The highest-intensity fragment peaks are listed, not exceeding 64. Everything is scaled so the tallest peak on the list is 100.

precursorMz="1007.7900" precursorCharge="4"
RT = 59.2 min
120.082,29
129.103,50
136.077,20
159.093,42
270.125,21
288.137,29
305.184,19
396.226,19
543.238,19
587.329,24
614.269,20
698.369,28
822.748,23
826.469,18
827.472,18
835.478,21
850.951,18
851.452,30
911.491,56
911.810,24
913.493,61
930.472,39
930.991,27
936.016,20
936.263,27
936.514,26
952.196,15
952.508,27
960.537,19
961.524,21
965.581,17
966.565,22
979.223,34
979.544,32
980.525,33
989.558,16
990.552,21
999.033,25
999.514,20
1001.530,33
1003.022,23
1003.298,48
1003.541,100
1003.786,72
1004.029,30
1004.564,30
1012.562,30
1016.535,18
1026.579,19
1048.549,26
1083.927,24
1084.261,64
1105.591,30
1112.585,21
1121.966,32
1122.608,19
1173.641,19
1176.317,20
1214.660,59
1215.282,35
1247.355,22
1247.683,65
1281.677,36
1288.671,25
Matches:
- WTVDYLSQVGGKKEVKIHVAAVAQMDFISKNFVYR with an M+1 precursor [possible, 40%]
- WTVDYLSQ[Deamidated]VGGKKEVKIHVAAVAQMDFISKNFVYR [unlikely, 25%]
- WTVDYLSQVGGKKEVKIHVAAVAQ[Deamidated]MDFISKNFVYR [unlikely, 20%]
Protein: tRNA wybutosine-synthesizing protein 5 (TYW5, A2RUC4)
Observed mass: 4027.131 Da (M+1 peak)
Fragment annotation, assuming the first: [(120.082, "immonium F"), (136.077, "immonium Y"), (159.093, "immonium W"), (270.125, "b2-H2O"), (288.137, "b2"), (587.329, "y9^2"), (698.369, "y5"), (826.469, "y6"), (827.472, "b23^3"), (913.493, "y7"), (930.472, "y16^2"), (979.223, "y26^3"), (1003.022, "prec-H2O^4"), (1003.298, "prec-NH3^4"), (1003.541, "prec-NH3^4 M+1"), (1003.786, "prec-NH3^4 M+2"), (1004.029, "prec-NH3^4 M+3"), (1026.579, "y8"), (1048.549, "y18^2"), (1083.927, "y29^3"), (1084.261, "y29^3 M+1"), (1173.641, "y9"), (1247.355, "y33^3"), (1247.683, "y33^3 M+1"), (1288.671, "y10")]

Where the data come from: Source species: Homo sapiens. Protease used: trypsin. Note that fragmentation was by HCD.